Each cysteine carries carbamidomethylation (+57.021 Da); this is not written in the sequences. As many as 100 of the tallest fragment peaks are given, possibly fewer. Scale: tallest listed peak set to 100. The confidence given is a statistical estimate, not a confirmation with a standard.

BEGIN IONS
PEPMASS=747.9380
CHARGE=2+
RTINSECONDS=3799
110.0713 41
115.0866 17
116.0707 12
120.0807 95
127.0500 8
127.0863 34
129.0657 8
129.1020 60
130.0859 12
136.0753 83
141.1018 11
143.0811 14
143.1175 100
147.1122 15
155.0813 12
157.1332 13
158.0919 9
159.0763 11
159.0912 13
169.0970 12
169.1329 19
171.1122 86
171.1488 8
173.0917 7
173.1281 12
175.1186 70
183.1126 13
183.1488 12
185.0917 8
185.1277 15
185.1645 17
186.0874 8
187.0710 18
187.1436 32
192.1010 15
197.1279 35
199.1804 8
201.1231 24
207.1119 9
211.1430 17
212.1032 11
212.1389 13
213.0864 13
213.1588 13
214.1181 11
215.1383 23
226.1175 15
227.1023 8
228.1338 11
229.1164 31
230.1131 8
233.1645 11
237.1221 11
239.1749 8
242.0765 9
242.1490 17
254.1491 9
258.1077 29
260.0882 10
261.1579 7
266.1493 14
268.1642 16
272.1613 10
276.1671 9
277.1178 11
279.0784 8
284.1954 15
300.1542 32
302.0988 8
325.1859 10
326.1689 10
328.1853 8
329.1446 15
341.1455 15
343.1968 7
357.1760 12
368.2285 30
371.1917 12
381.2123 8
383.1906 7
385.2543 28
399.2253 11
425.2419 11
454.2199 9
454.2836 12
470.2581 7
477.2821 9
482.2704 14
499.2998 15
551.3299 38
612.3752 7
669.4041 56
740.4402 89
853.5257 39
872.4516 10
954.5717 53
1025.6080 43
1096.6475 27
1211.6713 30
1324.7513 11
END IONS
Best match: AVLDAATIAGLNPLR - 0.99
Theoretical neutral mass: 1493.8566 Da; Mass error: +3.3 ppm; Matched intensity: 42%; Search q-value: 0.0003; Precursor neutral mass: 1493.861 Da; Order taken from the database: A1-V2, P13-L14
Ions assigned:
a2: 143.1175
y7: 740.4402
b2: 171.1122
y1: 175.1186
y6: 669.4041
y9: 954.5717
y10: 1025.6080
y8: 853.5257
internal-LDA: 300.1542
y3-NH3: 368.2285
y12: 1211.6713
internal-DAA: 258.1077
y3: 385.2543
y11: 1096.6475
internal-IAG: 242.1490
b3: 284.1954
y4: 499.2998
y4-NH3: 482.2704
internal-LDAA: 371.1917
y13: 1324.7513
b4: 399.2253
internal-LNP: 325.1859
y1-NH3: 158.0919
internal-VLD: 328.1853
b4-H2O: 381.2123
internal-TIAG: 343.1968
b5: 470.2581
y5: 612.3752

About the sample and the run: Digest: trypsin. Fragmented using HCD.